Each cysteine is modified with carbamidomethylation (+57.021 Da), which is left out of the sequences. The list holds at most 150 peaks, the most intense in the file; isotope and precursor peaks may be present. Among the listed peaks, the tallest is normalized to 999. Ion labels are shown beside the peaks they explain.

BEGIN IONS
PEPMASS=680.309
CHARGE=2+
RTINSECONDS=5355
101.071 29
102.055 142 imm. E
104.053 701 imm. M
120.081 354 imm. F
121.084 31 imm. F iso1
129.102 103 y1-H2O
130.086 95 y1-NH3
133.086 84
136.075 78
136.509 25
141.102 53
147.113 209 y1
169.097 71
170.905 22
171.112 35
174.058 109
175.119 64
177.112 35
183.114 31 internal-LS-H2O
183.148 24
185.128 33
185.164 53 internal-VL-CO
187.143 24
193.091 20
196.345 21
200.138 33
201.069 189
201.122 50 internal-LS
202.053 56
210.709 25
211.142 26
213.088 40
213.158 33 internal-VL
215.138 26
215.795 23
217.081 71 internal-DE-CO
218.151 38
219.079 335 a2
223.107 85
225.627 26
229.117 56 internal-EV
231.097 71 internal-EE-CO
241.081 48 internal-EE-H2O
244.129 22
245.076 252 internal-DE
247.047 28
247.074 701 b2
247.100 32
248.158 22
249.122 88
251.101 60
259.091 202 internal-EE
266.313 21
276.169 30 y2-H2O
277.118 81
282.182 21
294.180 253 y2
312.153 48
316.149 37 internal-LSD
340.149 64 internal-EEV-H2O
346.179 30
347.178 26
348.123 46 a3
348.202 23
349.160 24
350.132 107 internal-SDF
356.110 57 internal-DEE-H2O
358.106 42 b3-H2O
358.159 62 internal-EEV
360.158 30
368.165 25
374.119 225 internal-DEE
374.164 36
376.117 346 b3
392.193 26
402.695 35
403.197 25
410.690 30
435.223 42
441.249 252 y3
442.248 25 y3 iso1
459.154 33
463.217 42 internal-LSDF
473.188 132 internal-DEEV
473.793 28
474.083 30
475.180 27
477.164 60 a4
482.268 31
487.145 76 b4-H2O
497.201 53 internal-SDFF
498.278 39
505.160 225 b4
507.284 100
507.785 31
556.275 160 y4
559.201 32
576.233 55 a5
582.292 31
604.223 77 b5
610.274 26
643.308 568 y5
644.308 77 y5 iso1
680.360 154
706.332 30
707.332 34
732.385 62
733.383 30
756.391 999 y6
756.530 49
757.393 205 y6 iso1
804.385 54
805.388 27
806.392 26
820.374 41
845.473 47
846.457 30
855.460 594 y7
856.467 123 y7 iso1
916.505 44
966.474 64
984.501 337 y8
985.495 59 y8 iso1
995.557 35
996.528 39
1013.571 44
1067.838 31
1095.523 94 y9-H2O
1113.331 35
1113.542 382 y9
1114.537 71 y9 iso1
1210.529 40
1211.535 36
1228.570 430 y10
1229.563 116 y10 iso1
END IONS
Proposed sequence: MDEEVLSDFFK [99%]
PTMs: none; Molecular formula: C61H90N12O21S; Theoretical neutral mass: 1358.6064 Da; Intensity explained: 75%; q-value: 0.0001

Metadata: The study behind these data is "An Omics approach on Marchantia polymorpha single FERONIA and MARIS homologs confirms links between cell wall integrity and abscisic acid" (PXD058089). Origin (species): Marchantia polymorpha. Sample conditions: run type: fraction series; material: thallus with rhizoids; pooled conditions: Tak-1, Tak-2, Mpfer-1, Mpmri-1; extract: strong cation exchange fractionation; fraction: SCX fraction 6. Cleaved with trypsin. Instrument = Q Exactive Plus; fragmentation = HCD.